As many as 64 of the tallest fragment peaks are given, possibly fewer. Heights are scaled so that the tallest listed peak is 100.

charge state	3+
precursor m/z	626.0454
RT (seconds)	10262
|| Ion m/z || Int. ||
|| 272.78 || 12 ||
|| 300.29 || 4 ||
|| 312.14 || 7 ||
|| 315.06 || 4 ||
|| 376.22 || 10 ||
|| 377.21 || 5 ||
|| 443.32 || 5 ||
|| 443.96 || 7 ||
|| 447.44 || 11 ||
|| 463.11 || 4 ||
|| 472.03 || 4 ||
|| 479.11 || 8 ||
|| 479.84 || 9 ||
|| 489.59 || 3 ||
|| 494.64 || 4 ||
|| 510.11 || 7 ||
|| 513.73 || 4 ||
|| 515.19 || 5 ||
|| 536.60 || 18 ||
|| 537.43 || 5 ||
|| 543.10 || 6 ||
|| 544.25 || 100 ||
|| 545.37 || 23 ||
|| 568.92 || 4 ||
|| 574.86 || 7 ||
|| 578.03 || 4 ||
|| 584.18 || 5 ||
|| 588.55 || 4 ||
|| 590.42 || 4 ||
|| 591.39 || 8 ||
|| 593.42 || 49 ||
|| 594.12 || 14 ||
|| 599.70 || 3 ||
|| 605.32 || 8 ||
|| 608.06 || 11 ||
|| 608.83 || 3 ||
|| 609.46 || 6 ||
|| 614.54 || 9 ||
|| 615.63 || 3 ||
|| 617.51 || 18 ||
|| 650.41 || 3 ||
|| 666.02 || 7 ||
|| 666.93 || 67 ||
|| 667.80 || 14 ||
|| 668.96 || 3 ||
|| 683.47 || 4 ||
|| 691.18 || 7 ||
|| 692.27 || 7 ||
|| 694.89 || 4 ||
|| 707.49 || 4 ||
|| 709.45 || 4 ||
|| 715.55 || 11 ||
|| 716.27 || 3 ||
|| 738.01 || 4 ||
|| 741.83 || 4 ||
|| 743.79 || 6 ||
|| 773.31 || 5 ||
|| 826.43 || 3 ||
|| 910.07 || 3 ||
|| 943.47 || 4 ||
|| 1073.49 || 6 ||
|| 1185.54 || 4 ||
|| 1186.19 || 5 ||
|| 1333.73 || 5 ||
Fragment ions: y1 = 376.22; y2 = 447.44; y3 = 544.25; y3++ = 272.78; b8++ = 536.60; b9 = 1185.54; b9++ = 593.42; b10++ = 666.93; b11++ = 715.55; y9-H2O++ = 608.06; y3 13C = 545.37
Top hit: (+229.16)-TLLSELADLFPAK(+229.16), probability 0.99
Modified residues: a TMT 6/10/11-plex tag on the N-terminus and a TMT 6/10/11-plex tag on K13
Molecular formula: C82[13C]8H148N16[15N]2O24
Monoisotopic mass: 1875.1123 Da
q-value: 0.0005
Order not shown by the fragments: T1-D8

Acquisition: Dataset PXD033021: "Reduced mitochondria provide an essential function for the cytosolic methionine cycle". The sample was obtained from Paratrimastix pyriformis. Conditions of this sample: material: cells; tmt channels: differential centrifugation subcellular fractions (LOPIT). Digest: trypsin. Mass spectrometer: Orbitrap Fusion. Fragmentation method: CID. MS2 resolution: low (0.5 m/z tolerance).